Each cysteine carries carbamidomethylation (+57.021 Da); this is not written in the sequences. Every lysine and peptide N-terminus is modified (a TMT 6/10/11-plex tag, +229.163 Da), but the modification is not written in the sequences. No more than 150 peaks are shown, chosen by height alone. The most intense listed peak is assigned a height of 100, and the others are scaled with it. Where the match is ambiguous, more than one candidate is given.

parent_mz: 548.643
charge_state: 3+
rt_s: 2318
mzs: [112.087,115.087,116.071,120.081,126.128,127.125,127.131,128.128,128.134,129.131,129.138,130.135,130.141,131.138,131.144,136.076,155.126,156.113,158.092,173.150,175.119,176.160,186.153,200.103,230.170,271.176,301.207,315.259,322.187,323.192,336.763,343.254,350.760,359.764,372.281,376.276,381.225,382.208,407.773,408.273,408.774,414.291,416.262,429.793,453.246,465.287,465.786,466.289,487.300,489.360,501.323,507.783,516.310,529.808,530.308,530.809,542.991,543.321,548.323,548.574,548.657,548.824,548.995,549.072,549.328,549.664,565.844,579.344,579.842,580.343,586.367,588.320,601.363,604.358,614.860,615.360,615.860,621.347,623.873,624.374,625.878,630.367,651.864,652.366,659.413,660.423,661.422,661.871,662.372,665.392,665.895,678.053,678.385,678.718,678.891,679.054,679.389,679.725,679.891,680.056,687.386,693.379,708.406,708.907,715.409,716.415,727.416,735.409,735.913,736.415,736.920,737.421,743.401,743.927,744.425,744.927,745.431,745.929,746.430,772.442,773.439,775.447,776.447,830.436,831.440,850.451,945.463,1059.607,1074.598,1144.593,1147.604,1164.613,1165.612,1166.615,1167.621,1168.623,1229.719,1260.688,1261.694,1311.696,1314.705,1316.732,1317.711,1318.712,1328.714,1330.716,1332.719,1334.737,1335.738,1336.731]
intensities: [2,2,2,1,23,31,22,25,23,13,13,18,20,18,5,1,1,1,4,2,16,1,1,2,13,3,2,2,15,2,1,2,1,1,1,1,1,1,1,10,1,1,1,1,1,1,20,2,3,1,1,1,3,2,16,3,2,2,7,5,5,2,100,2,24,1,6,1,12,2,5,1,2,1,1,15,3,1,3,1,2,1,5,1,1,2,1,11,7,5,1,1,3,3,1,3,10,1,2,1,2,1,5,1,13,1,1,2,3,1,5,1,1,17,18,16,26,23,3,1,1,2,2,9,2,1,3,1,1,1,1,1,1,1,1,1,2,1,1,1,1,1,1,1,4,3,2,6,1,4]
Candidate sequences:
- AISEGYKDFR: confident
Modifications: only the fixed ones
Formula: C69[13C]8H120N16[15N]2O21
Bond coverage: 9 of 9
Protein's organism: Mus musculus
Interpreted peaks:
- 175.119: y_1
- 322.187: y_2
- 507.783: y_6^2+
- 301.207: b_1
- 414.291: b_2
- 501.323: b_3
- 630.367: b_4
- 687.386: b_5
- 850.451: b_6
- 604.358: b_7^2+
- 661.871: b_8^2+
- 735.409: b_9^2+
- 158.092: y_1-NH3
- 112.087: immonium R-NH3
- 120.081: immonium F
- 136.076: immonium Y
- 230.170: cleaved tag
- 126.128: reporter ion
- 127.125: reporter ion
- 127.131: reporter ion
- 128.128: reporter ion
- 128.134: reporter ion
- 129.131: reporter ion
- 129.138: reporter ion
- 130.135: reporter ion
- 130.141: reporter ion
- 131.138: reporter ion
- 131.144: reporter ion
- 323.192: y_2 iso1
- 662.372: b_8^2+ iso1
- 735.913: b_9^2+ iso1
- 736.415: b_9^2+ iso2

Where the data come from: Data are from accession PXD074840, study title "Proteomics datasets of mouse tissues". organism=Mus musculus. Sample conditions: strain: C57BL/6N; sex: male and female mixed in TMT set. Enzyme: trypsin. Mass spectrometer: Orbitrap Exploris 240. Fragmentation method: HCD.